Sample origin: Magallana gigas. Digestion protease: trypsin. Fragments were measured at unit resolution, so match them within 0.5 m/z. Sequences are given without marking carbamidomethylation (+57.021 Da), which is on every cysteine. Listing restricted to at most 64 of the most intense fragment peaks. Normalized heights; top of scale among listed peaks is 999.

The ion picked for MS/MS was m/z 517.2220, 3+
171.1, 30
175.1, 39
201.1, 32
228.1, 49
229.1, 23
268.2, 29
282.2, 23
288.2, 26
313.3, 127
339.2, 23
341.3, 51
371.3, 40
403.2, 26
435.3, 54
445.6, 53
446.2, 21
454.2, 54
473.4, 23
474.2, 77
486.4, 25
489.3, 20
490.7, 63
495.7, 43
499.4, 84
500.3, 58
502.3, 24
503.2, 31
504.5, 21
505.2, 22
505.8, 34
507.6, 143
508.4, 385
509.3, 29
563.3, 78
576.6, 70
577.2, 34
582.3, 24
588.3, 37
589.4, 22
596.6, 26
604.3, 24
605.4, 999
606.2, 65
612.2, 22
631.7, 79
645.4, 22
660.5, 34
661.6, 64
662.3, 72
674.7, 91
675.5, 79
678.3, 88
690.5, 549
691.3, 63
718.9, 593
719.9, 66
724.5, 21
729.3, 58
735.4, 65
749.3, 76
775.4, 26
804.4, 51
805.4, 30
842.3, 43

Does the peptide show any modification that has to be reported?
No.

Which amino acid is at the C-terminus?
Arginine, written R.

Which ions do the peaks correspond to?
175.1: y1 +R, 605.4: y10++, 690.5: y12++ +GI, 718.9: y13++ +G, 171.1: b2 +LG, 228.1: b3 +G, 341.3: b4 +I, 660.5: b7 +GFD, 313.3: a4

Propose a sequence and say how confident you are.
1) LGGIGFDGCMDDHR [0.99]

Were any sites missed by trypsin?
Zero missed sites.

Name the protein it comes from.
Metabotropic glutamate receptor 3 (CGI_10001665, K1RWX7), residues 1098 to 1111; number of other genes with the same peptide: 1.

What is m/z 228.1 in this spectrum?
Identity of m/z 228.1: b3 - the first 3 residues (LGG), charge 1+.

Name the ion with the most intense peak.
m/z 605.4: y10++, the last 10 residues (GFDGCMDDHR), charge 2+.